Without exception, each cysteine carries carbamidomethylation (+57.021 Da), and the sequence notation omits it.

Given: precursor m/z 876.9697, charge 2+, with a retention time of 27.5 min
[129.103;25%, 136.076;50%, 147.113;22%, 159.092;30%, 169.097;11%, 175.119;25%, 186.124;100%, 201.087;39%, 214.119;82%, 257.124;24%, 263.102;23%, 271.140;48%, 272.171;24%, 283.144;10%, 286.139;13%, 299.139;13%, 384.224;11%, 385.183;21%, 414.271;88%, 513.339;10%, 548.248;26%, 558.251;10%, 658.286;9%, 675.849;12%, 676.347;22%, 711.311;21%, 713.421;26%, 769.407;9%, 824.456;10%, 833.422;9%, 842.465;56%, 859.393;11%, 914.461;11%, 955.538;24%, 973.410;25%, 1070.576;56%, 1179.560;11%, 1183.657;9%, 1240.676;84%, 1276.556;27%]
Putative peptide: GNKNVGLDIEAEVPAVK [high, 85%]
Mods: none | Monoisotopic mass: 1751.9418 Da | Explained intensity: 45% | Backbone bonds with an ion: 9 of 16 | Protein match: T-complex protein 1 subunit theta (CCT8, P50990) | Taxon: Homo sapiens | Precursor neutral mass: 1751.925 Da | Residues the ladder does not order: G1-V5, A11-E12, P14-V16
Peak identities: y1 147.113, y4 414.271, y5 513.339, y7 713.421, y8 842.465, y9 955.538, y10 1070.576, y11 1183.657, y12 1240.676, y1-H2O 129.103, y8-H2O 824.456, a3 272.171, internal NVG 271.140, internal GLD 286.139, internal NVGL 384.224

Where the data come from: This sample is of Homo sapiens origin. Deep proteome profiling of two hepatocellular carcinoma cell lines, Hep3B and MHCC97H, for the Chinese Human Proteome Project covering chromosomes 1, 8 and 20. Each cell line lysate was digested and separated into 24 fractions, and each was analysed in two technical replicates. Sample details: run type: fraction series; strain: Hep3B; material: cells; health: hepatocellular carcinoma; method: Q Exactive, data-dependent LC-MS/MS; fraction: fraction 24. Ion dissociation was performed by HCD.